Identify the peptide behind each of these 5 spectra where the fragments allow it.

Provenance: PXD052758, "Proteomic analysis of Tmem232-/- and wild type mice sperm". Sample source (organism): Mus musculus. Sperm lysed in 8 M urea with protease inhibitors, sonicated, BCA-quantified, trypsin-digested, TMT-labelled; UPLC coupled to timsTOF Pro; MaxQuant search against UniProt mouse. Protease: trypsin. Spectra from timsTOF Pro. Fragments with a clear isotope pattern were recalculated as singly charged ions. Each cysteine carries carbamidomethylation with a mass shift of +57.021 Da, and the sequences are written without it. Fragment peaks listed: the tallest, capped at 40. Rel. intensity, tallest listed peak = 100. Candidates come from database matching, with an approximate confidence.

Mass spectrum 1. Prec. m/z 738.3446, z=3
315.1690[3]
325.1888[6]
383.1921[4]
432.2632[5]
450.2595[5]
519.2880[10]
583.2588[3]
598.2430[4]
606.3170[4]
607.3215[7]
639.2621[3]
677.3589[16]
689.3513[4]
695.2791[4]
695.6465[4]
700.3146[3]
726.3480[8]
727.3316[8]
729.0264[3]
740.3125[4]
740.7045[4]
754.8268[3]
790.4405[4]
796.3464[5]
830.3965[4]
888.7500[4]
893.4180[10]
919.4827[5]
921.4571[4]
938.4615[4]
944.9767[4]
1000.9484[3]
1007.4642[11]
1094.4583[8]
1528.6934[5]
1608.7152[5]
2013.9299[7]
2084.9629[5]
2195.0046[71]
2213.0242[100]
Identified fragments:
y4 432.2632
y5 519.2880
y6 606.3170
y7 677.3589
y8 790.4405
y9 919.4827
y13²⁺ 700.3146
y14 1528.6934
y16²⁺ 893.4180
y18 2013.9299
y18²⁺ 1007.4642
y19 2084.9629
b9 1094.4583
b10²⁺ 583.2588
b11-NH3²⁺ 639.2621
prec 2213.0242
Best candidate: QADLEKEELAEELASSLSGR + a calcium ion in place of two protons (+37.947 Da) (site open)
Match confidence: probable, 90%
Organism: Mus musculus

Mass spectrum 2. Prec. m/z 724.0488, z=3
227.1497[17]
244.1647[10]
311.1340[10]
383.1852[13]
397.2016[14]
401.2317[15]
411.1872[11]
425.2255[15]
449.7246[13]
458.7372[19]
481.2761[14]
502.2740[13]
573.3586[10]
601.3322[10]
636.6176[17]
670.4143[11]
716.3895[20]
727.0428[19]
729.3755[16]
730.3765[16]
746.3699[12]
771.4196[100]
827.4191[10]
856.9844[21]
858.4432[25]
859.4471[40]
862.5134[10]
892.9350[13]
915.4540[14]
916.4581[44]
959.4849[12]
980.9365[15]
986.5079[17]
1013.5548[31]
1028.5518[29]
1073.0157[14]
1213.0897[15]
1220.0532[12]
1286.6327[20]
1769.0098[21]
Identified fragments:
y2 244.1647
y7 771.4196
y9 1013.5548
b3 401.2317
b4 502.2740
b7 858.4432
b8 915.4540
b9 1028.5518
b11 1286.6327
b8-NH3²⁺ 449.7246
Best candidate: RPFTQN[+0.9840]LGLEELGIELDPK
Match confidence: favoured, 75%
Other candidates: RPFTQ[+0.9840]NLGLEELGIELDPK - outside chance, 20%
Too few site-determining ions to place the modification firmly.
Organism: Mus musculus

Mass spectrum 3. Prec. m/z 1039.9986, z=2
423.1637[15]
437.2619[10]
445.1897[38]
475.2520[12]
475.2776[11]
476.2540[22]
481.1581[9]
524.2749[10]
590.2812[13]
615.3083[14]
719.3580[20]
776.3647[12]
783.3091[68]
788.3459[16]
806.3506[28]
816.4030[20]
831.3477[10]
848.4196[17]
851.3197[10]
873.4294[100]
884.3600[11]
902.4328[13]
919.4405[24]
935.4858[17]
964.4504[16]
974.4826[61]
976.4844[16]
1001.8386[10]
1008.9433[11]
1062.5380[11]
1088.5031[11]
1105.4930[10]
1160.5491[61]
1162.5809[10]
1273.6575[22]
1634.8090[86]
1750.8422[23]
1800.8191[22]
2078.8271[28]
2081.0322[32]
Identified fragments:
y6 719.3580
y7 816.4030
y8 873.4294
y9 974.4826
y10 1160.5491
y11 1273.6575
y14 1634.8090
b4 445.1897
b7 806.3506
b8 919.4405
b7-H2O 788.3459
internal-PTYL 475.2520
Best candidate: ETVDPTYLWTGPN[+0.9840]ENTLK
Match confidence: favoured, 70%
Other candidates: ETVDPTYLWTGPNEN[+0.9840]TLK - outside chance, 15%
Too few site-determining ions to place the modification firmly.
Organism: Mus musculus

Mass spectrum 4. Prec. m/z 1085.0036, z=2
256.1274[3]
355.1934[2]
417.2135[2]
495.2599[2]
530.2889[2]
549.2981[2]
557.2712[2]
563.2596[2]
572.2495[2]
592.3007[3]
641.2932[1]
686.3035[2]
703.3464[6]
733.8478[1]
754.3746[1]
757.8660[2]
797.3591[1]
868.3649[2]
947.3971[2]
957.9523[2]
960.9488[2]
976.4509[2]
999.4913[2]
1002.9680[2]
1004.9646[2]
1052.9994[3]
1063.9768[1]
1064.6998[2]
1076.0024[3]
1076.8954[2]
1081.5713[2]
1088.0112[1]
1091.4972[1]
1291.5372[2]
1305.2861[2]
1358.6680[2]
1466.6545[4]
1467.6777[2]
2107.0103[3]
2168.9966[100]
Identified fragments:
y4 563.2596
y7 868.3649
y13 1466.6545
y13²⁺ 733.8478
b3 256.1274
b4 355.1934
b7 703.3464
b6-H2O 557.2712
b7-NH3 686.3035
prec-CH4SO²⁺ 1052.9994
prec-H2O²⁺ 1076.0024
prec 2168.9966
Best candidate: PSAVGYQPTLATDM[+15.9949]GTMQER
Match confidence: favoured, 75%

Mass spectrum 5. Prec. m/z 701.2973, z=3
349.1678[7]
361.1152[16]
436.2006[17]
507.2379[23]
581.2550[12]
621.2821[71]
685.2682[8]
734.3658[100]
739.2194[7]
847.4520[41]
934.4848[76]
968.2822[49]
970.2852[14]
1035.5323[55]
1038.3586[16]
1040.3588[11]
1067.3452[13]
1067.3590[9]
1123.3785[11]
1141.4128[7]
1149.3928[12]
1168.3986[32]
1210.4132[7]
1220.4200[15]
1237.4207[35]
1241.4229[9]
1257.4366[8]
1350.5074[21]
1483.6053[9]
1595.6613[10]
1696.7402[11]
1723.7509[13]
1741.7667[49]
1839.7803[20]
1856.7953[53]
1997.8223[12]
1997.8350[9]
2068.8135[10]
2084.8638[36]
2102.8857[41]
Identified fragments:
y3 349.1678
y4 436.2006
y5 507.2379
y6 621.2821
y7 734.3658
y8 847.4520
y9 934.4848
y10 1035.5323
b9 1067.3590
b14 1595.6613
b12-H2O 1350.5074
Best candidate: NM[+15.9949]DPLNDNVTSLLNASSDK with a calcium ion in place of two protons (+37.947 Da); the site is not settled
Match confidence: outside chance, 25%
Other candidates: NMDP[+15.9949]LNDNVTSLLNASSDK with a calcium ion in place of two protons (+37.947 Da) (unlocalised) - outside chance, 15%
Too few site-determining ions to place the modification firmly.